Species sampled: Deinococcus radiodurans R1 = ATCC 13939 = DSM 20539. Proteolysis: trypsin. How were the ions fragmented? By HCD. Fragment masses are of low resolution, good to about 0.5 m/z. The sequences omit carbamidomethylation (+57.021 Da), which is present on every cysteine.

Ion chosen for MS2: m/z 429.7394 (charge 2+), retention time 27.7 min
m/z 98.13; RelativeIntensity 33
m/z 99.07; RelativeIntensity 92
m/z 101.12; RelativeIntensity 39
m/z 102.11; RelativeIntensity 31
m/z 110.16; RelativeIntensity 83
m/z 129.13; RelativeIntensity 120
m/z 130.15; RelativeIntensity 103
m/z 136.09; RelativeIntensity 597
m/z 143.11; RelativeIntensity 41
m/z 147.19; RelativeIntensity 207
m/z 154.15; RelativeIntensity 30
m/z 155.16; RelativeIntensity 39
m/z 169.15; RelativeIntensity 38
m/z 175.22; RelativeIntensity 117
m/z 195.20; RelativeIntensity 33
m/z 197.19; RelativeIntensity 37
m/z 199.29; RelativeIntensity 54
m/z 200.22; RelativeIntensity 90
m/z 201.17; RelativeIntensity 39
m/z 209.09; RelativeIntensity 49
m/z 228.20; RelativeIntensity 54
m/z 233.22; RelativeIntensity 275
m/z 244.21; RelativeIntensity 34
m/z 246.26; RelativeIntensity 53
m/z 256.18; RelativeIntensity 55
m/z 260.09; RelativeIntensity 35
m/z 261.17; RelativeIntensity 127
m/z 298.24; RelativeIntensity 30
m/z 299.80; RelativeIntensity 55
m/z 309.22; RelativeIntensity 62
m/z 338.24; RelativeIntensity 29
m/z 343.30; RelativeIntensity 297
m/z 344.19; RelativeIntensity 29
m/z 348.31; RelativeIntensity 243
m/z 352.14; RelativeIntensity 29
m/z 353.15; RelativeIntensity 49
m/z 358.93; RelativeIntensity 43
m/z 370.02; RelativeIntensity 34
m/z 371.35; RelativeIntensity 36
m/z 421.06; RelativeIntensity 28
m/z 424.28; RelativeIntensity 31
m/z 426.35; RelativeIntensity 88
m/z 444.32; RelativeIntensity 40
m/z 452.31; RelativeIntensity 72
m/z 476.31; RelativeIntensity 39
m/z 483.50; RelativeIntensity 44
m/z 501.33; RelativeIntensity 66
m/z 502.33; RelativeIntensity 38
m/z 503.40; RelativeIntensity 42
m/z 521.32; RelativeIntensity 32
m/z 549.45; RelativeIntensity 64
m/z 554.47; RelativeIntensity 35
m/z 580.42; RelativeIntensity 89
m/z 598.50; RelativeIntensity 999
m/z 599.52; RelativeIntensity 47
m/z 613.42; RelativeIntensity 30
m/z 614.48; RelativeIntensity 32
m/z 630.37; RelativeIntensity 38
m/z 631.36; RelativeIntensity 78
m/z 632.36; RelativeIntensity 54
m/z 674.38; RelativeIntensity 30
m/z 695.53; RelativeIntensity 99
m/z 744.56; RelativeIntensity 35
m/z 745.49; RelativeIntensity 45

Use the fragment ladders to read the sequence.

A neutral mass of 857.464 Da follows from the precursor at m/z 429.7394 with charge 2+.

y ions: C-terminus first, starting mass water plus a proton (19.018):
y1 147.19: +128.17 = K/Q
y2 246.26: +99.07 = V
y3 343.30: +97.04 = P
y4 444.32: +101.02 = T
y5 501.33: +57.01 = G
y6 598.50: +97.17 = P
y7 695.53: +97.03 = P
Gap from the last y ion to MH+: 162.94 = Y

For the b series, read from the N-terminus and start from a proton (1.007):
b2 261.17: +260.16 = a gap (could be E + M, or F + L/I, or L/I + M(+15.99), or P + Y, in either order)
b 613.42: +352.25 = residues not identified by this step
From the final b ion to the full peptide (MH+, water subtracted): 227.04 = a gap (could be A + R, or K/Q + V, or L/I + N, in either order)

The matched sequence, YPPGTPVK, has a theoretical mass of 857.465 Da. The ladders do not distinguish K from Q.

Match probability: 99%
Fragment matches: y_1-H2O = 129.13, y_1 = 147.19, y_2-H2O = 228.20, a_2 = 233.22, y_2 = 246.26, b_2 = 261.17, y_3 = 343.30, y_7++ = 348.31, y_4-H2O = 426.35, y_4 = 444.32, y_5 = 501.33, y_6-H2O = 580.42, y_6 = 598.50, y_6 M+1 = 599.52, b_6 = 613.42, y_7 = 695.53